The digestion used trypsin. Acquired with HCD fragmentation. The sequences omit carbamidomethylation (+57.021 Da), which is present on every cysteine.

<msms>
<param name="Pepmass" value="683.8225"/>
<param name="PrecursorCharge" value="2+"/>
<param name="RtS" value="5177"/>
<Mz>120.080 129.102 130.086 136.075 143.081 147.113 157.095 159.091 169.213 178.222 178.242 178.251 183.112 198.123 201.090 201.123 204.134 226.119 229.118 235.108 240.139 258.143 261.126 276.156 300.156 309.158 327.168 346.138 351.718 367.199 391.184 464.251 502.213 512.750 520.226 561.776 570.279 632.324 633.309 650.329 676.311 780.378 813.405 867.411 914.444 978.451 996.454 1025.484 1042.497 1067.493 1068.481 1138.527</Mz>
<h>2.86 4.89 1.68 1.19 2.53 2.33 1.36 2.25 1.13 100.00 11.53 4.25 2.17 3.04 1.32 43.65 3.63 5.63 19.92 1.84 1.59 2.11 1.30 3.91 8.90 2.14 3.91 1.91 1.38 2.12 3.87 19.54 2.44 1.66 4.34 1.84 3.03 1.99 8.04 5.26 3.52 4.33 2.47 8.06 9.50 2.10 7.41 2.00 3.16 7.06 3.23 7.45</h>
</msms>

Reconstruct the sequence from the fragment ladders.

The precursor sits at m/z 683.8225 with charge 2+, so the neutral mass is 1365.630 Da.

The y series is read from the C-terminus and starts from water plus a proton (19.018):
y1 147.113: +128.095 = K
y2 276.156: +129.043 = E
y3 391.184: +115.028 = D
y4 520.226: +129.042 = E
y5 633.309: +113.083 = L/I
y6 780.378: +147.069 = F
y7 867.411: +87.033 = S
y8 996.454: +129.043 = E
y9 1067.493: +71.039 = A
y10 1138.527: +71.034 = A
Remaining mass between the last y ion and MH+: 228.11 = possibly D + L/I, or E + V, or M + P

Reading from the N-terminal end, the b series starts at a proton (1.007):
b2 229.118: +228.111 = possibly D + L/I, or E + V, or M + P
b3 300.156: +71.038 = A

These steps get as far as [228.111 Da]AAESFLEDEK, leaving the gaps open. Mass does not tell L from I, so L stands for either.

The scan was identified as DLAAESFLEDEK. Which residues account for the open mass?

228.111 = DL (calculated 228.111)
Calculated mass 1365.630 Da; observed 1365.630 Da.

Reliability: very high, 99%
Fragment annotation: 147.113: y1 | 276.156: y2 | 391.184: y3 | 520.226: y4 | 633.309: y5 | 780.378: y6 | 867.411: y7 | 996.454: y8 | 1067.493: y9 | 1138.527: y10 | 229.118: b2 | 300.156: b3 | 129.102: y1-18 | 130.086: y1-17 | 258.143: y2-18 | 502.213: y4-18 | 978.451: y8-18 | 201.123: a2 | 120.080: immonium F